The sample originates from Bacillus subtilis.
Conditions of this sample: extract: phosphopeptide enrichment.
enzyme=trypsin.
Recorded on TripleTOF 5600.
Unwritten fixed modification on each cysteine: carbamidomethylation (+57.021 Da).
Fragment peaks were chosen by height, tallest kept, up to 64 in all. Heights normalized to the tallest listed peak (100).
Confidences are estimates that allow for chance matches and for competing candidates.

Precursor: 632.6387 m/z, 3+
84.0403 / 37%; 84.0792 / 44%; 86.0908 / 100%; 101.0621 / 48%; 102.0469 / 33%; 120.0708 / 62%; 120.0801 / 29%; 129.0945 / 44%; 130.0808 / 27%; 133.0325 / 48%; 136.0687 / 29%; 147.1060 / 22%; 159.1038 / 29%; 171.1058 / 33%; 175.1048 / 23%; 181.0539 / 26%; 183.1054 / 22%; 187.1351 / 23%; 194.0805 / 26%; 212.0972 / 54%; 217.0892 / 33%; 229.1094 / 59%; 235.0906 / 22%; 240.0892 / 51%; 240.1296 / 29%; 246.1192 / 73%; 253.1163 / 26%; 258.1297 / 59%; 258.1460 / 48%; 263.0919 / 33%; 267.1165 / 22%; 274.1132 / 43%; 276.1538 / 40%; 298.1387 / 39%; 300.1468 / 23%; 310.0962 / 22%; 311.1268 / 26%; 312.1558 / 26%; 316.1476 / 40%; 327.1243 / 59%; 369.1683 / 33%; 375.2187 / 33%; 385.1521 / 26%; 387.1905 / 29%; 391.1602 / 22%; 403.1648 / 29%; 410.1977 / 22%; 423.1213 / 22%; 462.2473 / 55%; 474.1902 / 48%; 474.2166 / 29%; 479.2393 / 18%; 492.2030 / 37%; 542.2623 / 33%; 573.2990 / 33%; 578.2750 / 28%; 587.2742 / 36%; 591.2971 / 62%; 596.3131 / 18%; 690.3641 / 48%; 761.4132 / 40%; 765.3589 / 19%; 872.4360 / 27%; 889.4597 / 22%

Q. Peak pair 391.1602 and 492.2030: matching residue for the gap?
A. Taking the difference yields 101.0428, in agreement with threonine (T), residue mass 101.0477.

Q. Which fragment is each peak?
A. 276.1538 y2, 375.2187 y3, 591.2971 y5, 690.3641 y6, 889.4597 y8, 391.1602 b3, 492.2030 b4, 258.1460 y2-H2O, 872.4360 y8-NH3, 474.1902 b4-H2O, 587.2742 b5-H2O, 298.1387 internal-VES-H2O, 316.1476 internal-VES, 385.1521 internal-CLE-H2O, 403.1648 internal-CLE, 84.0792 imm(K-NH3), 120.0801 imm(F)

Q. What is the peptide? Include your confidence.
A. FDQTICLEQAVESVEK (secure, 99%)

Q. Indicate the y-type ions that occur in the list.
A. y2, y3, y5, y6 and y8.

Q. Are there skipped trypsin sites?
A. None present.